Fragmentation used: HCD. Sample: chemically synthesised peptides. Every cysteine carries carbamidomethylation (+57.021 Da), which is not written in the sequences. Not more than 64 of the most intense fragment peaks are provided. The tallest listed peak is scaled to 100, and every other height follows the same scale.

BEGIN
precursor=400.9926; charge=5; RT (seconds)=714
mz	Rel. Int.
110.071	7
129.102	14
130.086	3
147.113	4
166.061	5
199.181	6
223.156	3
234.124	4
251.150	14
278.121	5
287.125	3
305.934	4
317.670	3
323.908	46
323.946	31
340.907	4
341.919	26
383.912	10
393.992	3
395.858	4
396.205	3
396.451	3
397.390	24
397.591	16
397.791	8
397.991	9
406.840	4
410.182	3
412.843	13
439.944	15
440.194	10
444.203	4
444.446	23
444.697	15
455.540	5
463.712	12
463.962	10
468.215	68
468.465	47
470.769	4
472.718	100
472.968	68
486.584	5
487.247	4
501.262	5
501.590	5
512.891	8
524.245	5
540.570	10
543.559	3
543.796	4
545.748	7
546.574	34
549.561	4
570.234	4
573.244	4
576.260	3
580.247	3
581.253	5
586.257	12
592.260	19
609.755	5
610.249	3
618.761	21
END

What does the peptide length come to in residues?
Number of residues: 16.

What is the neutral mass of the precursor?
With 1.00728 as the proton mass, (m/z − 1.00728) × 5 = 1999.927 Da.

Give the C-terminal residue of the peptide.
Residue: lysine (K).

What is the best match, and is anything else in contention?
IIHTGDKPYKCDECHK
Chance of being right: 99%

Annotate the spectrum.
- immonium H, 110.071
- y1-18, 129.102
- y1-17, 130.086
- y1, 147.113
- a2, 199.181
- y4-18^2, 278.121
- y4^2, 287.125
- prec-18^5, 397.390
- prec-17^5, 397.591
- prec-17^5 13C, 397.791
- prec-17^5 13C2, 397.991
- y9^3, 412.843
- y3, 444.203
- y10^3, 455.540
- y12^3, 512.891
- y13^3, 546.574
- y8^2, 570.234
- y4, 573.244
- y14^3, 592.260
- y9-18^2, 609.755
- y9-17^2, 610.249
- y9^2, 618.761